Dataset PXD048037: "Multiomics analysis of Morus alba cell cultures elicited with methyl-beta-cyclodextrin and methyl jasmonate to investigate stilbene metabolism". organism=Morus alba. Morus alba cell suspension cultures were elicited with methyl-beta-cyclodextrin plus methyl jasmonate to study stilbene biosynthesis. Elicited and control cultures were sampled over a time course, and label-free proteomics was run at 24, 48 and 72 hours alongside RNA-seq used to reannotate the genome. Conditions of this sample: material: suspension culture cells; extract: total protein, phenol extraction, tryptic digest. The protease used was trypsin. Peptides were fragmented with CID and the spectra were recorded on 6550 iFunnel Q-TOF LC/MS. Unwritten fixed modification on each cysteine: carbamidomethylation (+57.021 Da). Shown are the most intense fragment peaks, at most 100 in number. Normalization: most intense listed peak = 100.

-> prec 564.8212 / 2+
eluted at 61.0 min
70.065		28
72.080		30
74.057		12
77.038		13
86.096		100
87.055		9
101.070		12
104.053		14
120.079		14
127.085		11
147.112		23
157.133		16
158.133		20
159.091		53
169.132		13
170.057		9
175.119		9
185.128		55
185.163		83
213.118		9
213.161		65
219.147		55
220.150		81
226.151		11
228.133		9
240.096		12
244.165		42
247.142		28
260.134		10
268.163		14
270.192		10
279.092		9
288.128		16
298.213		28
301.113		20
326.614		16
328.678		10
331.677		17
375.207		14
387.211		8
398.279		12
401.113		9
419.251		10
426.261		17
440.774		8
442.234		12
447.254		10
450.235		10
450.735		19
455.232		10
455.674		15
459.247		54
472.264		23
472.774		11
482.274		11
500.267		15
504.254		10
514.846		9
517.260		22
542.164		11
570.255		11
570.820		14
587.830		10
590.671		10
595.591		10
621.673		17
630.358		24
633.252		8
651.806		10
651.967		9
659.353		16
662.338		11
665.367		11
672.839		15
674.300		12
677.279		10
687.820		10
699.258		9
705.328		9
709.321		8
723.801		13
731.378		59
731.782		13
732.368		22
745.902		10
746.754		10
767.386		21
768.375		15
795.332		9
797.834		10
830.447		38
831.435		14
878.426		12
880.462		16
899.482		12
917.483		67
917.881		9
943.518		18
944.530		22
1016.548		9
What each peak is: y1 = 147.11, y2 = 244.17, y3 = 375.21, y4 = 504.25, y6 = 732.37, y7 = 831.44, y8 = 944.53, b2 = 185.13, b3 = 298.21, a2 = 157.13, imm P = 70.07, imm V = 72.08, imm L/I = 86.10, imm M = 104.05
Suggested sequence: LALVQ[Deamidated]VEMPK
Confidence: tentative
Next best: LALVQVEMPK isolated at M+1 - doubtful